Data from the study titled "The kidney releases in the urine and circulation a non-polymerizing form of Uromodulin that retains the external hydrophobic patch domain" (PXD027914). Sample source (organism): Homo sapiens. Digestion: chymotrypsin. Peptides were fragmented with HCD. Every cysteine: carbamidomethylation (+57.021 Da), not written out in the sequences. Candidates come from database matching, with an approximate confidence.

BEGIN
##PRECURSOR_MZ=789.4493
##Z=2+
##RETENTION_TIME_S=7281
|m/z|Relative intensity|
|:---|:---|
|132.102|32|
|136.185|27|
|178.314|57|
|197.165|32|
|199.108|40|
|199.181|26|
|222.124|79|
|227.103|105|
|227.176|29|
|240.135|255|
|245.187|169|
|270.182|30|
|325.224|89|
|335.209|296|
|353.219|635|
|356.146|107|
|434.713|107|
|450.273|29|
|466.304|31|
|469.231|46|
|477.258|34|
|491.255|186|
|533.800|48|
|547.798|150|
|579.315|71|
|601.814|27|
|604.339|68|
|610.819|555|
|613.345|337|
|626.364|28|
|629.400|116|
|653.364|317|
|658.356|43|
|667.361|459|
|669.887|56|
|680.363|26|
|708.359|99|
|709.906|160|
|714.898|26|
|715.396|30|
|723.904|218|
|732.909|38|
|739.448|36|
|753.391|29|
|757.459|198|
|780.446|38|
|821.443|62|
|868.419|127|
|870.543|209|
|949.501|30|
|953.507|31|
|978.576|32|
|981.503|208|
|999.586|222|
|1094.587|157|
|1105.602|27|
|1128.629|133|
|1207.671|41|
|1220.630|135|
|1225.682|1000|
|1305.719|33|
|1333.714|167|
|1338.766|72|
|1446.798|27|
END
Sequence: [-17.0265]-QKLPEEIQRDILL (prob. 99%)
Modified residues: cyclisation to pyroglutamate on the N-terminus | Error: +1.0 ppm | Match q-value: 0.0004 | Protein: Mannosyl-oligosaccharide 1,2-alpha-mannosidase IA (MAN1A1, P33908) | Residues: 140-152 | Species: Homo sapiens | Stretches of unproven order: Q1-K2
Annotation:
* 132.102 = y1
* 199.108 = PE-CO internal
* 222.124 = b2-H2O
* 227.103 = PE internal
* 227.176 = y2-H2O
* 240.135 = b2
* 245.187 = y2
* 325.224 = a3
* 335.209 = b3-H2O
* 353.219 = b3
* 356.146 = PEE internal
* 450.273 = b4
* 469.231 = LPEE internal
* 579.315 = b5
* 601.814 = b10-H2O++
* 604.339 = y10-H2O++
* 610.819 = b10++
* 613.345 = y10++
* 629.400 = y5
* 658.356 = b11-H2O++
* 667.361 = b11++
* 669.887 = y11++
* 680.363 = a6
* 708.359 = b6
* 714.898 = b12-H2O++
* 715.396 = b12-NH3++
* 723.904 = b12++
* 739.448 = y6-H2O
* 753.391 = PEEIQR internal
* 757.459 = y6
* 780.446 = precursor-H2O++
* 821.443 = b7
* 870.543 = y7
* 949.501 = b8
* 999.586 = y8
* 1105.602 = b9
* 1128.629 = y9
* 1207.671 = y10-H2O
* 1220.630 = b10
* 1225.682 = y10
* 1305.719 = a11
* 1333.714 = b11
* 1338.766 = y11
* 1446.798 = b12